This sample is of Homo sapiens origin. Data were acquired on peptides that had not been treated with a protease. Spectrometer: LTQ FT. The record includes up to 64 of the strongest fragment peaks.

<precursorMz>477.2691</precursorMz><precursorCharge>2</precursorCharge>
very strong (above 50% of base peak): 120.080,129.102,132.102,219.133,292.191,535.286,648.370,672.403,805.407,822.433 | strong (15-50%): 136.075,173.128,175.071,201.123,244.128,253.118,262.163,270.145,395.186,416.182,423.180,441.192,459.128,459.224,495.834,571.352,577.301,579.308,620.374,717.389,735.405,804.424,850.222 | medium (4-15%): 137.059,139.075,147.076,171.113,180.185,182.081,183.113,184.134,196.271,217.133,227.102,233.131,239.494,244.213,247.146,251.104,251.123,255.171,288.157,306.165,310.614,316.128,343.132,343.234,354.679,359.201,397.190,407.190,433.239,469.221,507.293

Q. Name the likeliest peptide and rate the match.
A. KYSGVLSSI
Confidence in the match: good

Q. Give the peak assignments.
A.
y2+: 219.133
b8+: 822.433
b5+: 535.286
y1+: 132.102
b6+: 648.370
b8-NH3+: 805.407
imm(Y): 136.075
y2-H2O+: 201.123
b8-H2O+: 804.424
b7+: 735.405
b7-H2O+: 717.389
a6+: 620.374
int. SGV: 244.128
a5+: 507.293
int. YSGV: 407.190
y3-H2O+: 288.157
y3+: 306.165
b7-H2O++: 359.201

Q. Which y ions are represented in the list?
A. y1, y2 and y3.

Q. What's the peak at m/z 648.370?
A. That's b6+ at m/z 648.370, in other words the first 6 residues (KYSGVL), charge 1+.

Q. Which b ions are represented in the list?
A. b5, b6, b7 and b8.